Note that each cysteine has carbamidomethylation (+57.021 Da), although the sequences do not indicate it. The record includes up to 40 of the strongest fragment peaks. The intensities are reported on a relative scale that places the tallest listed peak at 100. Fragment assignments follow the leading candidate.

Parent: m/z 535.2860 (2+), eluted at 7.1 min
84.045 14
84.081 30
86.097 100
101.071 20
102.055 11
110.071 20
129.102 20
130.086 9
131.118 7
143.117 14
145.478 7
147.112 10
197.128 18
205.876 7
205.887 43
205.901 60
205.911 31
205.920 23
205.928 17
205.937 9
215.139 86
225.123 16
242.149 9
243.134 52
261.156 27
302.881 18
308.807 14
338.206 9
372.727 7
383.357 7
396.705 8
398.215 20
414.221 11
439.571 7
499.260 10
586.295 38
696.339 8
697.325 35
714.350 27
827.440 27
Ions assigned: {"y(1)": 147.112, "y(2)": 261.156, "y(3)": 398.215, "y(4)": 499.260, "y(5)": 586.295, "y(6)": 714.350, "y(7)": 827.440, "y(7)^2+": 414.221, "b(2)": 243.134, "y(1)-H2O": 129.102, "y(1)-NH3": 130.086, "y(6)-H2O": 696.339, "y(6)-NH3": 697.325, "b(2)-H2O": 225.123, "b(3)-H2O": 338.206, "a(1)": 102.055, "a(2)": 215.139, "int(LQ)": 242.149, "imm(E-H2O)": 84.045, "imm(K-NH3)": 84.081, "imm(L/I)": 86.097, "imm(Q)": 101.071, "imm(H)": 110.071}
Call: ELLQSTHNK [99%]
Error: +1.0 ppm; Cleavages seen: 7 of 8; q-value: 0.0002; Species: Mus musculus

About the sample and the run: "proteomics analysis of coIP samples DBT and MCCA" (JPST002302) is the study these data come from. The biological source of the sample is Mus musculus. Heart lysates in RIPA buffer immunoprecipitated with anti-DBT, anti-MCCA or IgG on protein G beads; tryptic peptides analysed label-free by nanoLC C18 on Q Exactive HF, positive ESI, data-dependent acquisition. Experimental condition: genotype: wild type; treatment: IgG control pull-down. The proteins underwent trypsin digestion. The fragmentation method was HCD.